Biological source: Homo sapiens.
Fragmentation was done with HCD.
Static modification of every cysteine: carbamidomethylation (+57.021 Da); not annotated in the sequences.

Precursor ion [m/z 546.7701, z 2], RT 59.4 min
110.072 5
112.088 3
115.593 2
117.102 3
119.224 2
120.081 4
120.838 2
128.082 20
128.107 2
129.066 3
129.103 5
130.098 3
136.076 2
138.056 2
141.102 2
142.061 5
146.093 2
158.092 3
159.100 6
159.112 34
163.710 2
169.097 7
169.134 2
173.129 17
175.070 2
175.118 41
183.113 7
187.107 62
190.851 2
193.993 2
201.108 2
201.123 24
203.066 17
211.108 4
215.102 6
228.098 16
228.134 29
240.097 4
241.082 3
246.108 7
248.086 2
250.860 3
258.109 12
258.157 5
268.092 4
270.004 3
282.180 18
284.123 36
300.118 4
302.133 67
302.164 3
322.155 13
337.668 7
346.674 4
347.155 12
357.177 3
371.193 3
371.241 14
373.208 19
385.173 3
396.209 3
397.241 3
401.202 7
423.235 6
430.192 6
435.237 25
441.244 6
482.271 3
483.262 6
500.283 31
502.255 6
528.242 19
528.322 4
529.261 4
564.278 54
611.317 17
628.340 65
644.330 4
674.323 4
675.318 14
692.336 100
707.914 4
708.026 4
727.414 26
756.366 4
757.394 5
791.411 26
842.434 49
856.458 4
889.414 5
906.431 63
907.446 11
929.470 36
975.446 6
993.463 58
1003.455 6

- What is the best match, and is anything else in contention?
  VSDVQELM[Oxidation]R (secure, 99%)

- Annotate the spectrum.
  112.088 -> imm. R-NH3, 158.092 -> y1-NH3+, 159.112 -> a2+, 169.097 -> b2-H2O+, 175.070 -> SD-CO internal, 175.118 -> y1+, 187.107 -> b2+, 203.066 -> SD internal, 215.102 -> DV internal, 228.134 -> VQ internal, 240.097 -> QE-H2O internal, 258.109 -> QE internal, 258.157 -> y2-CH4SO+, 284.123 -> b3-H2O+, 302.133 -> b3+, 322.155 -> y2+, 337.668 -> y5-H2O++, 346.674 -> y5++, 357.177 -> VQE internal, 371.193 -> QEL internal, 371.241 -> y3-CH4SO+, 373.208 -> a4+, 396.209 -> y6++, 401.202 -> b4+, 430.192 -> SDVQ internal, 435.237 -> y3+, 500.283 -> y4-CH4SO+, 529.261 -> b5+, 564.278 -> y4+, 628.340 -> y5-CH4SO+, 674.323 -> y5-H2O+, 675.318 -> y5-NH3+, 692.336 -> y5+, 791.411 -> y6+, 842.434 -> y7-CH4SO+, 889.414 -> y7-NH3+, 906.431 -> y7+, 929.470 -> y8-CH4SO+, 975.446 -> y8-H2O+, 993.463 -> y8+

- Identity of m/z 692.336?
  At m/z 692.336 the ion is y5+, which denotes the last 5 residues (QELMR), charge 1+.

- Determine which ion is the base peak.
  The ion y5+ accounts for m/z 692.336: the last 5 residues (QELMR), charge 1+.

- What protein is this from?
  26S proteasome non-ATPase regulatory subunit 9 (PSMD9, O00233), residues 20 to 28.